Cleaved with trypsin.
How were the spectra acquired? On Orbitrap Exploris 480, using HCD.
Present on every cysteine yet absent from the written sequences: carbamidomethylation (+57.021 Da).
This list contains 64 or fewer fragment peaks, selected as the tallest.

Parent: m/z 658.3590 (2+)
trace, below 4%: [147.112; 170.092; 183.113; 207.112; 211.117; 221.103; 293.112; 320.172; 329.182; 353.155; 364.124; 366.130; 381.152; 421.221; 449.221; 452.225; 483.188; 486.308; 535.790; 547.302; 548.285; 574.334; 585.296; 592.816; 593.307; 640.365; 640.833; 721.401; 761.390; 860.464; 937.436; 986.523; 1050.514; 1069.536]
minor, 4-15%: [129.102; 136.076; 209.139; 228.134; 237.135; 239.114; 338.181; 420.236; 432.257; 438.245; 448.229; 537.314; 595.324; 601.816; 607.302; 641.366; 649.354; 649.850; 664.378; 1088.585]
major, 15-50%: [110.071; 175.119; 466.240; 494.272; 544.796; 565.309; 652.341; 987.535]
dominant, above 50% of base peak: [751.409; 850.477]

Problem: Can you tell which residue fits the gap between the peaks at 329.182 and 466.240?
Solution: It works out to 137.058, which fits histidine (H) (residue mass 137.059).

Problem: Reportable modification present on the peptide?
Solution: No reportable modification.

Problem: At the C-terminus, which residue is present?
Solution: R, arginine.

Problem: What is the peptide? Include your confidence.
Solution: LNTHVVGYSAVR
Estimated confidence: secure, 99%

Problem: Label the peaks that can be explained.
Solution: 110.071 imm(H) | 136.076 imm(Y) | 175.119 y1 | 209.139 internal HV-CO | 211.117 internal TH-CO | 221.103 internal TH-H2O | 228.134 b2 | 237.135 internal HV | 239.114 internal TH | 320.172 internal THV-H2O | 329.182 b3 | 338.181 internal THV | 353.155 internal NTH | 432.257 y4 | 438.245 a4 | 448.229 b4-H2O | 452.225 internal NTHV | 466.240 b4 | 494.272 y9++ | 535.790 y10-H2O++ | 537.314 a5 | 544.796 y10++ | 547.302 b5-H2O | 548.285 b5-NH3 | 565.309 b5 | 592.816 y11-H2O++ | 593.307 y11-NH3++ | 595.324 y5 | 601.816 y11++ | 649.354 prec-H2O++ | 649.850 prec-NH3++ | 652.341 y6 | 664.378 b6 | 721.401 b7 | 751.409 y7 | 850.477 y8 | 987.535 y9 | 1088.585 y10

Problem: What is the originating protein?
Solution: ATP-dependent Clp protease ATP-binding subunit ClpX (clpX, A0A414L2L5, Bacteroides intestinalis), residues 263 to 274.

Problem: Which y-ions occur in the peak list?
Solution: y1, y4, y5, y6, y7, y8, y9, y10 and y11.